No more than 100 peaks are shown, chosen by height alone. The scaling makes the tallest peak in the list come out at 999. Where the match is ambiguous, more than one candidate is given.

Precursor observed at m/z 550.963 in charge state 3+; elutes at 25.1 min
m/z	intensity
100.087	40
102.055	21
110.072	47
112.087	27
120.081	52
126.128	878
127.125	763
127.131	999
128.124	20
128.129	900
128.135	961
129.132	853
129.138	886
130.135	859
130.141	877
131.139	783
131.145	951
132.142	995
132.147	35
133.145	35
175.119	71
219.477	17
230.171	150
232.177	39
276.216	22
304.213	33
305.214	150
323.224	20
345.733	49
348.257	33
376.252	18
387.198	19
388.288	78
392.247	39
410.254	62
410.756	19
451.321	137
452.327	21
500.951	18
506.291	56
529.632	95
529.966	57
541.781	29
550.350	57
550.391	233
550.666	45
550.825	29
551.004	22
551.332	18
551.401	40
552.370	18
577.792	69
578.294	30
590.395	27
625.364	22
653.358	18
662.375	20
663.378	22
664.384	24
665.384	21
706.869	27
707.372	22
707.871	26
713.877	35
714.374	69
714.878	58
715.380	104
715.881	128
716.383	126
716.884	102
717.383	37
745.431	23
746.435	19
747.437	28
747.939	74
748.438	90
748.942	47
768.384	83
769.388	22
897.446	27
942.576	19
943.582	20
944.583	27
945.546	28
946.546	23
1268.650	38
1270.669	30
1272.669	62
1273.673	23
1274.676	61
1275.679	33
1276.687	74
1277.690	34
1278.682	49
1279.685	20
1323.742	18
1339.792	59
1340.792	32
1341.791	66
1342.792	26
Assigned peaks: 102.06 (immonium E); 112.09 (immonium R-NH3); 120.08 (immonium F); 126.13 (tag reporter); 127.13 (tag reporter); 127.13 (tag reporter); 128.12 (tag reporter); 128.13 (tag reporter); 128.14 (tag reporter); 129.13 (tag reporter); 129.14 (tag reporter); 130.14 (tag reporter); 130.14 (tag reporter); 131.14 (tag reporter); 131.15 (tag reporter); 132.14 (tag reporter); 132.15 (tag reporter); 133.15 (tag reporter); 304.21 (y2++); 305.21 (intact tag); 392.25 (b1); 451.32 (y1); 452.33 (y1 isotope); 506.29 (b2); 529.63 (precursor-CH4SO+++); 529.97 (precursor-CH4SO+++ isotope); 590.40 (y2-NH3); 625.36 (a3); 653.36 (b3); 768.38 (b4); 769.39 (b4 isotope)
Peptide call: [TMTpro]-SNFDEM[Oxidation]RK[TMTpro] (98%)
Modified residues: a TMTpro tag on the N-terminus, oxidation on M6 and a TMTpro tag on K8 | Share of listed intensity explained: 79% | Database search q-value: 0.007 | Measured neutral mass: 1649.867 Da

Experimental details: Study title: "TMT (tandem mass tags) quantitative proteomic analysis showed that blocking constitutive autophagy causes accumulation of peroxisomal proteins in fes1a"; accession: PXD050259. Origin (species): Arabidopsis thaliana. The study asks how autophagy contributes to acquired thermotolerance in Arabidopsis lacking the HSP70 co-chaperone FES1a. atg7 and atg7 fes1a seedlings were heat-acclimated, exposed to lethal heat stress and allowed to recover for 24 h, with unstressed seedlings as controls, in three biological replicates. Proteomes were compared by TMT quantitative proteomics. Experimental condition: material: seedlings; medium: MS solid medium. Digested with trypsin. Precursors were fragmented using HCD; instrument: Q Exactive HF.